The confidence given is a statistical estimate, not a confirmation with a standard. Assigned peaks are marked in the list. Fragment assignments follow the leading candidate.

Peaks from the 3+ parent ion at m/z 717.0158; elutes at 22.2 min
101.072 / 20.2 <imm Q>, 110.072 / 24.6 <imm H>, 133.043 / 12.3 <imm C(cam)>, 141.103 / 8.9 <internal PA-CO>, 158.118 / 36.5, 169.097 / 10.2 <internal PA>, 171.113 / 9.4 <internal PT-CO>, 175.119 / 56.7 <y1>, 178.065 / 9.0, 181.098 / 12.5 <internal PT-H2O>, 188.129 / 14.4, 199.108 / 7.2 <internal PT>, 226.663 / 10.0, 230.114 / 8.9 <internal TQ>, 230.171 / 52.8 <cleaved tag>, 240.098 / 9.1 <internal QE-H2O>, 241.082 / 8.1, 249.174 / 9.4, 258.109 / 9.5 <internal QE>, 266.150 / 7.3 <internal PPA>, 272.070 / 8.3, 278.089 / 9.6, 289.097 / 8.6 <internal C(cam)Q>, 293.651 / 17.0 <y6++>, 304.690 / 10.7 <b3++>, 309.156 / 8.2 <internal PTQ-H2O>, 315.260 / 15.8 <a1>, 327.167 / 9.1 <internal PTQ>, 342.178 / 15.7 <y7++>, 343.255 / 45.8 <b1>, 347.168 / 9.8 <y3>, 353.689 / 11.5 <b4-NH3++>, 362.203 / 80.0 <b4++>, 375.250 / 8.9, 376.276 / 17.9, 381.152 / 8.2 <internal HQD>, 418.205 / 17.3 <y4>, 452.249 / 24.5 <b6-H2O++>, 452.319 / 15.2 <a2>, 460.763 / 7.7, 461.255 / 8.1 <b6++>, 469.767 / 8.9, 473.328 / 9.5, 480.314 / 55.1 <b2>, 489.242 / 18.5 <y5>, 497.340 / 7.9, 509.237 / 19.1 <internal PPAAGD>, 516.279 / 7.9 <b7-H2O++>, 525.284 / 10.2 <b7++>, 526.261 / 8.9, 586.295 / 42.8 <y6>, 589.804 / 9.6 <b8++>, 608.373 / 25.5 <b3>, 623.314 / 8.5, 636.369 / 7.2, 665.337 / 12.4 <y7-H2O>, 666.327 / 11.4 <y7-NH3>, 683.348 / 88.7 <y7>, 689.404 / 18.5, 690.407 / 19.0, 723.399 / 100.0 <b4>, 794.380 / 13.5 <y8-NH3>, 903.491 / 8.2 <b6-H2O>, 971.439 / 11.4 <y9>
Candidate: (tmt)-LHQDPTQEC(cam)QPPAAGDR [0.99]
Modifications: a TMT 6/10/11-plex tag on the N-terminus and carbamidomethylation on C9; Error: +1.6 ppm; Intensity explained: 81%; Precursor neutral mass: 2148.026 Da; Order not fixed by the main ion series: P5-T6, C9-Q10, G15-D16

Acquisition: The sample originates from Mus musculus. The sample: strain: C57BL/6 background; material: tibialis anterior muscle; health: mixed: healthy and Duchenne muscular dystrophy models; time: 16 weeks of age; multiplexed genotypes: wild type, mdx, mdx52 (3 mice each); fraction: IEF fraction 45. Protein cleavage by trypsin. MS2 spectra: HCD, acquired on Q Exactive.